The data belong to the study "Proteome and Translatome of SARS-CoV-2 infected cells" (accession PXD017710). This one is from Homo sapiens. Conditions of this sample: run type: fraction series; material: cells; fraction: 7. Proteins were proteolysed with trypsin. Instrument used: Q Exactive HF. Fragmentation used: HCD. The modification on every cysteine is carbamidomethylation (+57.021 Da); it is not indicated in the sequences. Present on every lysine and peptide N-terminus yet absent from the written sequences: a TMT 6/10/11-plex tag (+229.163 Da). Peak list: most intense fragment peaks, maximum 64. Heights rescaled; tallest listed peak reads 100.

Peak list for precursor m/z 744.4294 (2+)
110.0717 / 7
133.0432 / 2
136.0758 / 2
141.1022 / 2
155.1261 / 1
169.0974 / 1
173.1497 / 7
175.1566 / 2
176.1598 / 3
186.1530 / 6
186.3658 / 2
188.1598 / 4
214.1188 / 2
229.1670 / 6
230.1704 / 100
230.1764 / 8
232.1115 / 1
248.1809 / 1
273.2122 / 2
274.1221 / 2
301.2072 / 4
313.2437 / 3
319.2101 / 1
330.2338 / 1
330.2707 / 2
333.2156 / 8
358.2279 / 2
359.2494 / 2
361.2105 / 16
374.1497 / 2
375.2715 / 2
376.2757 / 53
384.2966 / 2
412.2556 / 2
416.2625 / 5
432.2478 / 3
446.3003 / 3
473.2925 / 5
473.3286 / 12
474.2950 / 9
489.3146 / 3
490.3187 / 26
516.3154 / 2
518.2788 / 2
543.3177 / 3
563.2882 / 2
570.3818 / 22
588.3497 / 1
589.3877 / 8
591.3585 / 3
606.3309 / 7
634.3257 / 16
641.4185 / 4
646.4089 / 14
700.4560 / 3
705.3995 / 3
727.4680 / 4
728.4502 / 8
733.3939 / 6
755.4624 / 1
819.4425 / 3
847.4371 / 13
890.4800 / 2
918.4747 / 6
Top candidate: MLCVNAPPK, 99%
Molecular formula: C60[13C]8H116N14[15N]2O16S2
Monoisotopic mass: 1486.8406 Da
Precursor error: +2.5 ppm
Share of listed intensity explained: 63%
Bonds covered: 8 of 8
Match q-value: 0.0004
From protein: Protein FAM98A (FAM98A, Q8NCA5)
Peak assignments: 230.1704 is tag ion | 376.2757 is y1 | 570.3818 is y3 | 361.2105 is b1 | 634.3257 is b3 | 847.4371 is b5 | 473.3286 is y2 | 474.2950 is b2 | 333.2156 is a1 | 606.3309 is a3 | 733.3939 is b4 | 918.4747 is b6 | 641.4185 is y4 | 446.3003 is a2 | 705.3995 is a4 | 819.4425 is a5 | 890.4800 is a6 | 133.0432 is imm(C(cam)) | 359.2494 is y1-17 | 374.1497 is int. CVN | 755.4624 is y5